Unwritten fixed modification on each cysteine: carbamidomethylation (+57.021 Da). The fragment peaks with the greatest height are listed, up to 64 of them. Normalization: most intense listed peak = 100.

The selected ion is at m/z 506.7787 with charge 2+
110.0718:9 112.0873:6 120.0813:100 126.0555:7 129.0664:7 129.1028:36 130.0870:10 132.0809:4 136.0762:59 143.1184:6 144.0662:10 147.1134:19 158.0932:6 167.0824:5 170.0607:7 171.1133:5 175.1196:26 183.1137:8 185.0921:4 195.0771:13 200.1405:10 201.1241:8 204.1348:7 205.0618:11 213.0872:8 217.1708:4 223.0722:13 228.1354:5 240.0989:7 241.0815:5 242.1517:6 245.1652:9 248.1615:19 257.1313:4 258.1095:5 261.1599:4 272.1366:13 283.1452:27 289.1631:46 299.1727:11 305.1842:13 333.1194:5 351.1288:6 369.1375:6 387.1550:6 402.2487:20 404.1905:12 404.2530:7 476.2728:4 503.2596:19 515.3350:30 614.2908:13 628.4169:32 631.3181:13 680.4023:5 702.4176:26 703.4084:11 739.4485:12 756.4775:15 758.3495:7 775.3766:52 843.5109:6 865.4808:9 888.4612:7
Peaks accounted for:
147.1134,y1 +K
204.1348,y2 +G
305.1842,y3 +T
404.2530,y4 +V
702.4176,y7 +GLQ
865.4808,y8 +Y
129.1028,y1-18
130.0870,y1-17
283.1452,a2
299.1727,int. GLQ
120.0813,F immonium
136.0762,Y immonium
Plausible peptides:
1. FYGLQVTGK 0.99
Cleavages seen: 6 of 8 | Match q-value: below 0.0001 | Protein match: Matrix metalloproteinase-14 (MMP14, P50281) | Position in protein: 71-79 | Observed mass: 1011.543 Da | Order not shown by the fragments: G3-Q5

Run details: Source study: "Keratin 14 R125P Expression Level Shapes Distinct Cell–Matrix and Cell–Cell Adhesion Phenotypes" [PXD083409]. The specimen is from Homo sapiens. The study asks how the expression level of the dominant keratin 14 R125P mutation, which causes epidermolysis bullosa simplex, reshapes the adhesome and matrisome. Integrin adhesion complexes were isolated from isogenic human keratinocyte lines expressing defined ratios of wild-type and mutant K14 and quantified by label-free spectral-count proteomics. Recorded for this sample: material: integrin adhesion complexes from keratinocytes; time: 72 h culture; extract: DTBP-crosslinked integrin adhesion complex isolation, in-gel trypsin digestion. The enzyme used for digestion was trypsin. Acquired on Q Exactive HF.